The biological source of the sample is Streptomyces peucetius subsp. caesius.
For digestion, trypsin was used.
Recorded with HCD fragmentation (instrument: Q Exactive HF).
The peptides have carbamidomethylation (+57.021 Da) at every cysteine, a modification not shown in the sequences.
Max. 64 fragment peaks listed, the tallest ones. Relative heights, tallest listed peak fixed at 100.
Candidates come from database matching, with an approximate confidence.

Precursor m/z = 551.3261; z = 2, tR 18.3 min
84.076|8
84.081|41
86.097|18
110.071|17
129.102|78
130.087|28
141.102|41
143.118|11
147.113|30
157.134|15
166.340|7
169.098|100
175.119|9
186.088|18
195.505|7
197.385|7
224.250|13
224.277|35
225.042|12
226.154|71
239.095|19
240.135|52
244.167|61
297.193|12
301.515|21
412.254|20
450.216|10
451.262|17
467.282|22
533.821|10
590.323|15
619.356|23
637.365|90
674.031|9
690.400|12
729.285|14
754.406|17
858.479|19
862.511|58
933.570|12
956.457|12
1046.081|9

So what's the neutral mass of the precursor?
Evaluating 2 × (m/z − 1.00728) gives 1100.638 Da.

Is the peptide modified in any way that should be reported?
No.

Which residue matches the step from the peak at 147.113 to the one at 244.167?
A difference of 97.054 is observed; it matches proline (P), residue mass 97.053.

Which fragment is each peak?
147.113 is y1 +K, 244.167 is y2 +P, 412.254 is y4 +PA, 637.365 is y7 +PGA, 862.511 is y9 +PK, 933.570 is y10 +A, 467.282 is y10(2+), 169.098 is b2 +PA, 240.135 is b3 +A, 619.356 is b7, 690.400 is b8 +A, 858.479 is b10 +PA, 129.102 is y1-H2O, 130.087 is y1-NH3, 226.154 is y2-H2O, 297.193 is y3-H2O, 141.102 is a2, 84.081 is K-NH3 immonium

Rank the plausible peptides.
PAAPKPGAPAPK
How sure: 99%
Other possibilities: n/a